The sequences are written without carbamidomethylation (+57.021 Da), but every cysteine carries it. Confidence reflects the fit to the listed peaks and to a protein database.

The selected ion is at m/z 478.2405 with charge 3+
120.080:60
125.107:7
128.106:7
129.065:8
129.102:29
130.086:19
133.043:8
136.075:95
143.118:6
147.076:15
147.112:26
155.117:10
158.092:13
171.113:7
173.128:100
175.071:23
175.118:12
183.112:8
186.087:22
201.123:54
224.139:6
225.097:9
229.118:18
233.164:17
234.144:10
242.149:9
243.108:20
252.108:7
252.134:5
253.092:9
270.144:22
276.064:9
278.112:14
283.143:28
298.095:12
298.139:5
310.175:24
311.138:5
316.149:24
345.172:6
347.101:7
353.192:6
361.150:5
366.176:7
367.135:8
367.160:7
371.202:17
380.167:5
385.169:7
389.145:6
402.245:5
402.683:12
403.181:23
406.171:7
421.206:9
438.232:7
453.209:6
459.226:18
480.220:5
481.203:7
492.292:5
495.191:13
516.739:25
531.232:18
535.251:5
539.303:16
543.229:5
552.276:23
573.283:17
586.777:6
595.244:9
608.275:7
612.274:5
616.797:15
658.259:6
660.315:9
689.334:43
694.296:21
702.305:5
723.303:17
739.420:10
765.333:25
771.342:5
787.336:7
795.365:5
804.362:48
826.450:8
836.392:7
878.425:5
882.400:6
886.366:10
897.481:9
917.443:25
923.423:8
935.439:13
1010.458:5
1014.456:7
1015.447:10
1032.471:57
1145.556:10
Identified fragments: {"y1-H2O": 129.102, "y1-NH3": 130.086, "imm. Y": 136.075, "y2-NH3^2+": 147.076, "y1": 147.112, "a2": 173.128, "int. SS": 175.071, "b2-H2O": 183.112, "b2": 201.123, "int. DH-CO": 225.097, "int. LD": 229.118, "int. NQ": 243.108, "int. HN": 252.108, "int. DH": 253.092, "b3-H2O": 270.144, "int. SLD-H2O": 298.139, "y2": 310.175, "int. SLD": 316.149, "y5^2+": 345.172, "int. IDH": 366.176, "int. DHN": 367.135, "int. HNQ": 380.167, "y6^2+": 402.683, "int. SSLD": 403.181, "int. NQY": 406.171, "y3-NH3": 421.206, "y3": 438.232, "y7^2+": 459.226, "int. IDHN": 480.220, "int. DIDH": 481.203, "int. DHNQ": 495.191, "y8^2+": 516.739, "y4-NH3": 535.251, "int. HNQY": 543.229, "y4": 552.276, "y9^2+": 573.283, "y10^2+": 616.797, "y11^2+": 660.315, "y5": 689.334, "y6-NH3": 787.336, "y6": 804.362, "y7": 917.443, "y8-H2O": 1014.456, "y8-NH3": 1015.447, "y8": 1032.471, "y9": 1145.556}
Best match: LSSLDIDHNQYK [confident, 99%]
Mods: none
Molecular formula: C62H97N17O22

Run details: Material from Homo sapiens was analysed. How were the ions fragmented? By HCD.